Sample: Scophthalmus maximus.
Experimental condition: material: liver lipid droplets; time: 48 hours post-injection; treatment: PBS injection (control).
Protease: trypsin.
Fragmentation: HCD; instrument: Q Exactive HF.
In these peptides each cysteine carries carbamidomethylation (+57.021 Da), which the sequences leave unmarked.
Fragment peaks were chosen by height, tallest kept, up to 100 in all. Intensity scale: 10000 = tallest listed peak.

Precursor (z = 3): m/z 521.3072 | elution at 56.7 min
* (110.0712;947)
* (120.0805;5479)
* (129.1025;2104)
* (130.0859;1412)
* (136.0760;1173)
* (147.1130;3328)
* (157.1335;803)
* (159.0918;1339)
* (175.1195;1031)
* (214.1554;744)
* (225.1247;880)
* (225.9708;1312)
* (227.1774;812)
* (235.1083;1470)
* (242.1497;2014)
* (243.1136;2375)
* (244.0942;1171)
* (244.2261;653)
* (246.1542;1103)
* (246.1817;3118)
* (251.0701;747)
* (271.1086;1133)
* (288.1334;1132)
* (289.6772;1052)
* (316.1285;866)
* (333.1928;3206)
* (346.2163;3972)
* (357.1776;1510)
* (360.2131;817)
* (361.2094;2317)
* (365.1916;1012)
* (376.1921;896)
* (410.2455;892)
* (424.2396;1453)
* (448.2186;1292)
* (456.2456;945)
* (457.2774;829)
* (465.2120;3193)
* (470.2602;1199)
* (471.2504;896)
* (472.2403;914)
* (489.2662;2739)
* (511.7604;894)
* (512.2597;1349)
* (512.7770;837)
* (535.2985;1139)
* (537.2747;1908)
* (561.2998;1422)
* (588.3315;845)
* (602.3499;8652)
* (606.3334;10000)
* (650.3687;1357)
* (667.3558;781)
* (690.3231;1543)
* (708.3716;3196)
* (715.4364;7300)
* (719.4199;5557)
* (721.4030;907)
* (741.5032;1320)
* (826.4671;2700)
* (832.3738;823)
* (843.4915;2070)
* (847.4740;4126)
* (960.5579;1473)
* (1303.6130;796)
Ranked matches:
1. GGLHGIALQIIQDVK [secure]
Mods: none
Chemical formula: C70H120N20O20
Precursor mass error: +0.6 ppm
Share of listed intensity explained: 58%
Backbone bonds with an ion: 10 of 14
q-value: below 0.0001
Order taken from the database: G1-H4, G5-I6
Peak identities: y1 (147.1130) | y2 (246.1817) | y3 (361.2094) | y4 (489.2662) | y5 (602.3499) | y6 (715.4364) | y7 (843.4915) | b4 (365.1916) | b6 (535.2985) | b7 (606.3334) | b8 (719.4199) | b8^2+ (360.2131) | b9 (847.4740) | b9^2+ (424.2396) | b10 (960.5579) | y1-18 (129.1025) | y1-17 (130.0859) | y4-18 (471.2504) | y4-17 (472.2403) | y7-17 (826.4671) | b7-18 (588.3315) | internal LQ-28 (214.1554) | internal II (227.1774) | internal LQ (242.1497) | internal QD (244.0942) | internal IQD (357.1776) | internal IQDV (456.2456) | internal IIQD (470.2602) | imm H (110.0712)